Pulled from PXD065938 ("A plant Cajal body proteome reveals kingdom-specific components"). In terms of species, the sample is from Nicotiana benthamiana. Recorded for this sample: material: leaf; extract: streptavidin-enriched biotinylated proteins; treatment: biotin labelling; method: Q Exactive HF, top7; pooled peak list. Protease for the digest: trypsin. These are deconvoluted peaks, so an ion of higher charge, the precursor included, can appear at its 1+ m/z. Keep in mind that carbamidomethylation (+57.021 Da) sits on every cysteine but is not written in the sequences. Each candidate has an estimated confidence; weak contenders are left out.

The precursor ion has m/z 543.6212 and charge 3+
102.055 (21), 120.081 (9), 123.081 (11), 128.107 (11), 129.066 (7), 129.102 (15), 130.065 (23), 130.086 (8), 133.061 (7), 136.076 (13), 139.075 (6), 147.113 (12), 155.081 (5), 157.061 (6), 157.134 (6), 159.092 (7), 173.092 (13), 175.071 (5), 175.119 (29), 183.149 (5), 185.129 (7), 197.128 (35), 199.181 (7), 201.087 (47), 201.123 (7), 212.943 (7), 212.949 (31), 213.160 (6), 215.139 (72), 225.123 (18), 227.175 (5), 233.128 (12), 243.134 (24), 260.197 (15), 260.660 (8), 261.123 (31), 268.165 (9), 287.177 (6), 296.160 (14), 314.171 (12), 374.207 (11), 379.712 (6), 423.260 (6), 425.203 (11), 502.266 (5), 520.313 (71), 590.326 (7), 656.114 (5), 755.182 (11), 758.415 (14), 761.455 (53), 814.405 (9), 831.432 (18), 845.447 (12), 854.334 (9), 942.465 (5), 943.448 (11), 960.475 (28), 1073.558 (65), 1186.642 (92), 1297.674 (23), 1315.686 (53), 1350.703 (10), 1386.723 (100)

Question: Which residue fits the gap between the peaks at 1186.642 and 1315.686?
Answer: It works out to 129.044, which fits glutamate (E) (residue mass 129.043).

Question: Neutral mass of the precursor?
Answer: From (m/z − 1.00728) × 3 we get 1627.842 Da.

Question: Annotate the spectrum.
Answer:
175.119: y1 +R
287.177: y4(2+) +LRE
831.432: y6 +EE
960.475: y7 +E
1073.558: y8 +L
1186.642: y9 +L
1315.686: y10 +E
1386.723: y11 +A
243.134: b2 +EL
314.171: b3 +A
814.405: y6-NH3
942.465: y7-H2O
943.448: y7-NH3
1297.674: y10-H2O
225.123: b2-H2O
296.160: b3-H2O
425.203: b4-H2O
102.055: a1
215.139: a2
157.134: internal LA-CO
173.092: internal AE-CO
185.129: internal LA
199.181: internal LL-CO
201.087: internal AE
227.175: internal LL

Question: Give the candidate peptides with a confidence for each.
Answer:
1) ELAELLEEELRER, 99%